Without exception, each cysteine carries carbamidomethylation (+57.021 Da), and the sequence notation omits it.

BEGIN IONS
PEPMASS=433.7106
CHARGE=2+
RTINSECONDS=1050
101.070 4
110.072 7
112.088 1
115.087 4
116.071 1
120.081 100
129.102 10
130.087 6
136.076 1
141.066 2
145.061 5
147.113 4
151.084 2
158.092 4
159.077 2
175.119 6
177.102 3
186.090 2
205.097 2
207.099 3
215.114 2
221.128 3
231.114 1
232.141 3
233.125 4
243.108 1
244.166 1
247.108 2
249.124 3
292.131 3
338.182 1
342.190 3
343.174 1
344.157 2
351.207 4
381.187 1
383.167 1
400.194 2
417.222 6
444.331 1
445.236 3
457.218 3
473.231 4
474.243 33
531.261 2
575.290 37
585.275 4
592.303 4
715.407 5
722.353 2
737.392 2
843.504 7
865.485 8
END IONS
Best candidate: SGFTGGQGR
Confidence: high, 99%
Modifications: none | Elemental formula: C35H55N13O13 | Calculated mass: 865.4042 Da | Explained intensity: 72% | Backbone bonds with an ion: 6 of 8 | Source protein: Translation initiation factor IF-2 (infB, A0AA87TFZ0) | Protein positions: 194-202
Annotation:
- 101.070: imm Q
- 112.088: imm R-NH3
- 120.081: imm F
- 141.066: internal-TG-H2O
- 145.061: b2
- 158.092: y1-NH3
- 159.077: internal-TG
- 175.119: y1
- 177.102: internal-GF-CO
- 205.097: internal-GF
- 215.114: y2-NH3
- 221.128: internal-FT-CO
- 231.114: internal-FT-H2O
- 232.141: y2
- 243.108: internal-GGQ
- 249.124: internal-FT
- 292.131: b3
- 342.190: y3-H2O
- 343.174: y3-NH3
- 344.157: internal-TGGQ
- 381.187: y8-H2O(2+)
- 400.194: y4-NH3
- 417.222: y4
- 457.218: y5-NH3
- 474.243: y5
- 575.290: y6
- 722.353: y7

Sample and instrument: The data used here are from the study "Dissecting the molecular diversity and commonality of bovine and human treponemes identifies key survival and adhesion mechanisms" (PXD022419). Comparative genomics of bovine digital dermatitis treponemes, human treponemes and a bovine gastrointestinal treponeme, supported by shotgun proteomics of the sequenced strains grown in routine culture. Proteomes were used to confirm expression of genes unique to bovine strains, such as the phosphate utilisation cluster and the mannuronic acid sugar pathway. Experimental condition: material: cell pellet. Digestion enzyme: trypsin. Data acquired on Q Exactive.